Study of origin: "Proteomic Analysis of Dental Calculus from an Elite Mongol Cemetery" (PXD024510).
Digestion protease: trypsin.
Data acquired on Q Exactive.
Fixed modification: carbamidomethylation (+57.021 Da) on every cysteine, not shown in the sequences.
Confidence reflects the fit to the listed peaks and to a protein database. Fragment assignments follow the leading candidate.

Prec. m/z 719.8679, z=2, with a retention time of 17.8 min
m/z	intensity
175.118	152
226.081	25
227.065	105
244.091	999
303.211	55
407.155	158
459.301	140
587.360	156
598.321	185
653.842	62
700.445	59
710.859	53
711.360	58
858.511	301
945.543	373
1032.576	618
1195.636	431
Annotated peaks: 175.12 [y1 +R]; 303.21 [y2 +K]; 459.30 [y4 +GV]; 587.36 [y5 +Q]; 700.45 [y6 +I]; 858.51 [y8 +GT]; 945.54 [y9 +S]; 1032.58 [y10 +S]; 1195.64 [y11 +Y]; 598.32 [y11 2+]; 244.09 [b2 +DQ]; 407.16 [b3 +Y]; 653.84 [y12-NH3 2+]; 226.08 [b2-H2O]; 227.07 [b2-NH3]; 710.86 [precursor-H2O 2+]; 711.36 [precursor-H2O 2+ isotope]
Candidates, best first: {"DQYSSGTIQGVKR": "99%"}
Chemical formula: C60H99N19O22; Calculated monoisotopic mass: 1437.7212 Da; Mass error: +0.0 ppm; Share of listed intensity explained: 100%; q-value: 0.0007; Observed mass: 1437.721 Da